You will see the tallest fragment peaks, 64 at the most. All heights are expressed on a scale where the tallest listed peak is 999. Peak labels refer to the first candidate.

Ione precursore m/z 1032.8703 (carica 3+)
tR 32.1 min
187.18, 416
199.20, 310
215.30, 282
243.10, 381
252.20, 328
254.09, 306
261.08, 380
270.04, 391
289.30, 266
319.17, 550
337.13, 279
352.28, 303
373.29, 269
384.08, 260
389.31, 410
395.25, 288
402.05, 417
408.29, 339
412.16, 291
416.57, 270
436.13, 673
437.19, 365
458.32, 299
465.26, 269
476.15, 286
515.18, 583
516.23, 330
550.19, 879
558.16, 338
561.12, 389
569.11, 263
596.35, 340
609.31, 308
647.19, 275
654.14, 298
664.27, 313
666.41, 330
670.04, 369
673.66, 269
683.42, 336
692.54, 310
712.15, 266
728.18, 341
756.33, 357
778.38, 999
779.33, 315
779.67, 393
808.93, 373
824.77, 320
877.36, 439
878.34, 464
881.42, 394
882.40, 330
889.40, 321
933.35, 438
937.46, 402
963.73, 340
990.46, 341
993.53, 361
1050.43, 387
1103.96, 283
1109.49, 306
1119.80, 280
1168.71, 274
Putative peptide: no reliable match
Measured neutral mass: 3095.589 Da

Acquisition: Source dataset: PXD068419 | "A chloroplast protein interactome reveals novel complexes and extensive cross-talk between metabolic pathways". The sample derives from Chlamydomonas reinhardtii. Experimental condition: material: cells; genotype: expressing Venus-3xFLAG-tagged chloroplast protein; treatment: anti-FLAG affinity purification; medium: TP medium, air bubbling, 150 umol photons m-2 s-1 light; extract: FLAG pull-down eluate, in-gel tryptic digest. Protein digestion was performed with trypsin. The experiment used Orbitrap Fusion Lumos as its mass spectrometer. Low-resolution MS/MS; allow 0.5 m/z on fragment masses.